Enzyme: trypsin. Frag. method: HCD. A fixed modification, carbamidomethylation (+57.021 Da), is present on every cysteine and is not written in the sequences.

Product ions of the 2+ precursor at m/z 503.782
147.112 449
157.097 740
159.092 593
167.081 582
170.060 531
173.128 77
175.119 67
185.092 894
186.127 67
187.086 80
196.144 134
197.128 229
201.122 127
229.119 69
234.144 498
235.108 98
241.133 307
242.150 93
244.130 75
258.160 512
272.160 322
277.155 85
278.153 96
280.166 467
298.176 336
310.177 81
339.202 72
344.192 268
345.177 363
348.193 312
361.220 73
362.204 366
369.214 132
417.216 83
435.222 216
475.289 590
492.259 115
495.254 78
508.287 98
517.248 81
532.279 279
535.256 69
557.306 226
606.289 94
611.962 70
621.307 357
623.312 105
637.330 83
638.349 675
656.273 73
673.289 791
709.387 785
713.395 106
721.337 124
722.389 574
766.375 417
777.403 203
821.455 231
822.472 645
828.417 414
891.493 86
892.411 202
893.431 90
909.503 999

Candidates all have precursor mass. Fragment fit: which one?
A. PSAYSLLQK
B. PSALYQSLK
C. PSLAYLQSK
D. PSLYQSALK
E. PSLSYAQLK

Answer C: PSLAYLQSK. Totals of matched b and y ions: 4 for A, 8 for B, 12 for C, 6 for D and 6 for E.

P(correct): 0.99
Assigned peaks: 147.112 [y1], 157.097 [a2], 167.081 [b2-H2O], 173.128 [int SL-CO], 185.092 [b2], 201.122 [int SL], 234.144 [y2], 235.108 [int AY], 242.150 [int LQ], 272.160 [int SLA], 277.155 [int YL], 280.166 [b3-H2O], 298.176 [b3], 344.192 [y3-H2O], 345.177 [y3-NH3], 348.193 [int LAY], 362.204 [y3], 369.214 [b4], 435.222 [int SLAY], 475.289 [y4], 532.279 [b5], 638.349 [y5], 709.387 [y6], 822.472 [y7], 891.493 [y8-H2O], 909.503 [y8]